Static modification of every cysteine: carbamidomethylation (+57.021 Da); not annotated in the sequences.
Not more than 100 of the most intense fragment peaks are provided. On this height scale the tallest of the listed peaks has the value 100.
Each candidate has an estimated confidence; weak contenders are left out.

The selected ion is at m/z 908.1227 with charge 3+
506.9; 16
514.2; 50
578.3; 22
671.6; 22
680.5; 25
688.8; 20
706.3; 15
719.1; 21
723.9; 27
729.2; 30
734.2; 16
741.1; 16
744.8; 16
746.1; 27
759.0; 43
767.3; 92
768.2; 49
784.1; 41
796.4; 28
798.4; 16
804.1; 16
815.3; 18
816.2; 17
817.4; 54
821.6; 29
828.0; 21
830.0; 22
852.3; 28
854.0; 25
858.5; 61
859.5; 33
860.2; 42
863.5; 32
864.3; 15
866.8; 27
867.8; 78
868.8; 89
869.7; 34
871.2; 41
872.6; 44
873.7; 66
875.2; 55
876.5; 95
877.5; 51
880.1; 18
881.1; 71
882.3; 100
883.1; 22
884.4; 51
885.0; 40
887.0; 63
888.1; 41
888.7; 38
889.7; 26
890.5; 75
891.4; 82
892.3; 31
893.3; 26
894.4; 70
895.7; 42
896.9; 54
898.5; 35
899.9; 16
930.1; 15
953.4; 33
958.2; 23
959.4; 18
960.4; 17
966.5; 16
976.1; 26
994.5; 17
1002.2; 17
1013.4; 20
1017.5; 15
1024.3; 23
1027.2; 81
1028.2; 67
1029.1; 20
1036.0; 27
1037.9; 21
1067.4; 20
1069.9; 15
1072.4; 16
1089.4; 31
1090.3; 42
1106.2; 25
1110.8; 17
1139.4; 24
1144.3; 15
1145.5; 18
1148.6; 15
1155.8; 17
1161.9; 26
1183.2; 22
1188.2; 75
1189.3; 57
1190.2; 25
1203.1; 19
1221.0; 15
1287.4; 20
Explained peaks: 815.3 (y8), 817.4 (y16²⁺), 1106.2 (y21²⁺), 784.1 (b15²⁺), 896.9 (b17²⁺ +Q(deam)P), 1203.1 (b23²⁺), 798.4 (y8-NH3)
Peptide call: AVDLLYETALVSSGFQ(deam)PDSPAELGNK [0.25]; AVDLLYETALVSSGFQPDSPAELGN(deam)K [0.10]
Neutral mass: 2721.346 Da

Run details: Protease for the digest: trypsin. Ions fragmented via CID. Fragment masses are of low resolution, good to about 0.5 m/z.